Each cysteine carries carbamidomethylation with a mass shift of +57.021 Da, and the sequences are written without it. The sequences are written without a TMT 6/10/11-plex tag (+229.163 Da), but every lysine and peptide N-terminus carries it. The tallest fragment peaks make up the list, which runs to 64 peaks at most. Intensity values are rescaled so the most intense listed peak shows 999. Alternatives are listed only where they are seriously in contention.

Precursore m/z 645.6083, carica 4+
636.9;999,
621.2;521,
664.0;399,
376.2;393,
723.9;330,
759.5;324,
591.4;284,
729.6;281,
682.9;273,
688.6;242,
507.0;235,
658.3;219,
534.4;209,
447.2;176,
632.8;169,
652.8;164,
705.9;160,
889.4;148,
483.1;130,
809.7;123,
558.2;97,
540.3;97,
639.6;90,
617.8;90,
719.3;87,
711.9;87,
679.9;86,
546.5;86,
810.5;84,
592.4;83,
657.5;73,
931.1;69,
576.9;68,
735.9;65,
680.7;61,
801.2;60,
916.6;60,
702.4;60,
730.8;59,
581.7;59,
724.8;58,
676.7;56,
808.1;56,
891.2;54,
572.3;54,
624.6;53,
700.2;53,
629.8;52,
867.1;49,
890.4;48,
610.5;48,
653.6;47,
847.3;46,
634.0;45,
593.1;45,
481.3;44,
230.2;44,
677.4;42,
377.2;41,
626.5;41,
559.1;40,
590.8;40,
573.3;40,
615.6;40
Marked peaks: 376.2 y1 +K; 447.2 y2 +A; 534.4 y3 +S; 591.4 y4 +G; 719.3 y5 +Q; 847.3 y6 +Q; 546.5 b9²⁺; 617.8 b11²⁺ +AA; 652.8 b12²⁺ +A; 688.6 b13²⁺ +A; 723.9 b14²⁺ +A; 759.5 b15²⁺ +A; 809.7 b16²⁺ +T; 867.1 b17²⁺ +N; 931.1 b18²⁺ +Q; 377.2 y1+i; 592.4 y4+i
Peptide candidates:
- LAQQHAAAAAAAAAATNQQGSAK 0.99
Modified residues: only the fixed ones | Molecular formula: C103[13C]8H185N33[15N]2O35 | Theoretical neutral mass: 2578.3981 Da | Mass error: +2.3 ppm | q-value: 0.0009 | Source protein: F-box-like/WD repeat-containing protein TBL1XR1 (Tbl1xr1, Q8BHJ5) | Neutral mass: 2578.404 Da | Residues whose order the peaks leave open: L1-A9

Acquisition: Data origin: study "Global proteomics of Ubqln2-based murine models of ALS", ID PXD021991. Organisms in this study: Homo sapiens and Mus musculus. Experimental condition: material: hippocampus; tmt channels: Ubqln2 knockout and wild type littermates mixed; method: TMT10-plex SPS-MS3, Orbitrap Fusion; fraction: 11. Proteolysis was carried out with trypsin. Fragmentation method: CID. Fragment m/z values are accurate only to about 0.5.